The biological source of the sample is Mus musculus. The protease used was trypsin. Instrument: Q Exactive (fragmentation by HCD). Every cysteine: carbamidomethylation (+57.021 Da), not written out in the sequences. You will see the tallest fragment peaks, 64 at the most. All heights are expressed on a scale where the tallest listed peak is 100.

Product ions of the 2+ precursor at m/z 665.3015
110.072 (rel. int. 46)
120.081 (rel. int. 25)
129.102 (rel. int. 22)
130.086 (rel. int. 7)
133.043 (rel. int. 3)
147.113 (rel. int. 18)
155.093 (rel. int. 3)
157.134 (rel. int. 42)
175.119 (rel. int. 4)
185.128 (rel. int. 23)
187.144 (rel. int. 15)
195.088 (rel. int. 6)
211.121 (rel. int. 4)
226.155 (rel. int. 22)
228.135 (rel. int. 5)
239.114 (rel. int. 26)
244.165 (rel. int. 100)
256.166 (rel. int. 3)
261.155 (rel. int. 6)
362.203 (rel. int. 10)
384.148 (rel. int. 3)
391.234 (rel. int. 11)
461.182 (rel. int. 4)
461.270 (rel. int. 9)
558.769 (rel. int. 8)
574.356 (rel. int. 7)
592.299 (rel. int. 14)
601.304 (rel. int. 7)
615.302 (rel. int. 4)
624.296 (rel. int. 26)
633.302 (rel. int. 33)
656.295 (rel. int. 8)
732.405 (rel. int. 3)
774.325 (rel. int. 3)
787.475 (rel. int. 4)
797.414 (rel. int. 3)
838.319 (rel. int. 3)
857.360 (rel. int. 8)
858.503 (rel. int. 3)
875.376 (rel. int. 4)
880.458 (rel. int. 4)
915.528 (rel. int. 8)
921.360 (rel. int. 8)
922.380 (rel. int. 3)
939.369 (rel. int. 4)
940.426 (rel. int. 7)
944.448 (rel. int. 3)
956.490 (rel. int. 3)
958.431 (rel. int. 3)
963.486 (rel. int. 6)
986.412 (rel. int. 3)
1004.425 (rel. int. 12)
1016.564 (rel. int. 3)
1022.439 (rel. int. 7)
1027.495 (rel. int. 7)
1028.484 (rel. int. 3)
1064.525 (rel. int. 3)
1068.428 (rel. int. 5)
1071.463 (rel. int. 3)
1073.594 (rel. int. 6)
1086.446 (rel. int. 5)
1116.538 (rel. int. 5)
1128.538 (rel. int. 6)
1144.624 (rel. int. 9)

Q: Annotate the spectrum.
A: 110.072 imm(H); 120.081 imm(F); 129.102 y1-H2O; 130.086 y1-NH3; 147.113 y1; 211.121 a2; 226.155 y2-H2O; 239.114 b2; 244.165 y2; 384.148 b6 2+; 391.234 y3; 461.182 b8-H2O 2+; 633.302 precursor-CH4SO 2+; 656.295 precursor-H2O 2+; 774.325 b7-CH4SO; 797.414 y7; 838.319 b7; 875.376 b8-CH4SO; 880.458 y8-CH4SO; 921.360 b8-H2O; 939.369 b8; 944.448 y8; 1022.439 b9-CH4SO; 1027.495 y9-CH4SO; 1068.428 b9-H2O; 1086.446 b9; 1128.538 y10-CH4SO

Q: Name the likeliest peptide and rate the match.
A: HTM[Oxidation]M[Oxidation]FSATFPK
Probability: 99%

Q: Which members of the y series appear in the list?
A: y1, y2, y3, y7 and y8.